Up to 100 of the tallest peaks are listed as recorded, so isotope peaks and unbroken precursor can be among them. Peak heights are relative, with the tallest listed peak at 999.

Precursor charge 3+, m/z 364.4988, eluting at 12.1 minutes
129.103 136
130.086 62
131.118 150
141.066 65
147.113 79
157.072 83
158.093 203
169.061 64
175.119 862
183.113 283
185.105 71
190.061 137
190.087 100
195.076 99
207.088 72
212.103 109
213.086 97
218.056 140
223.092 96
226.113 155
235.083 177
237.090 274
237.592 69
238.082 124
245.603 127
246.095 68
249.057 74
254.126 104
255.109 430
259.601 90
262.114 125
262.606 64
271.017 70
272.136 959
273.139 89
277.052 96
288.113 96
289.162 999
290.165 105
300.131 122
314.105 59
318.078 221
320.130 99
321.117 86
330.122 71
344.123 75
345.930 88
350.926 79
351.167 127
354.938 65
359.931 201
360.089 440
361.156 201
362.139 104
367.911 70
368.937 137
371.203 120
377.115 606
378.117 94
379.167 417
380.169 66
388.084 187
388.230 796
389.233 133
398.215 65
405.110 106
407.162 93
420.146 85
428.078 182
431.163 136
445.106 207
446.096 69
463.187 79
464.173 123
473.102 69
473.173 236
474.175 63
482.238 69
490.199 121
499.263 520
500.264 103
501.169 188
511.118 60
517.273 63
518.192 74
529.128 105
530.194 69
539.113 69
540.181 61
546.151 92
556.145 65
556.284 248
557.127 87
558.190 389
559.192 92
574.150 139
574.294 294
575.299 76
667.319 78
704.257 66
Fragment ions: 289.162 is y2; 272.136 is y2-NH3; 175.119 is y1; 388.230 is y3; 499.263 is y4-H2O; 558.190 is b5-NH3; 574.294 is y5; 556.284 is y5-H2O; 158.093 is y1-NH3; 501.169 is b4-NH3; 389.233 is y3 isotope; 490.199 is a4; 371.203 is y3-NH3; 405.110 is int(NHE[Cation:Al]); 290.165 is y2 isotope; 500.264 is y4-H2O isotope; 288.113 is b5^2+; 559.192 is b5-NH3 isotope; 259.601 is b4^2+; 273.139 is y2-NH3 isotope; 575.299 is y5 isotope; 344.123 is b6-NH3^2+; 518.192 is b4; 704.257 is b6; 517.273 is y4
Top candidate: INHEGEVNR plus an aluminium ion in place of three protons (+23.958 Da), site not determined
Estimated probability: 90%

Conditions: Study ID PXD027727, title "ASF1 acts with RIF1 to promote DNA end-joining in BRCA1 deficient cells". Organism: Homo sapiens. Sample details: strain: HEK293T; material: cells; genotype: overexpression of SFB-tagged ASF1A; treatment: bait: SFB-ASF1A; extract: tandem affinity purification. Proteolysis was carried out with trypsin. These are HCD spectra acquired on Q Exactive HF.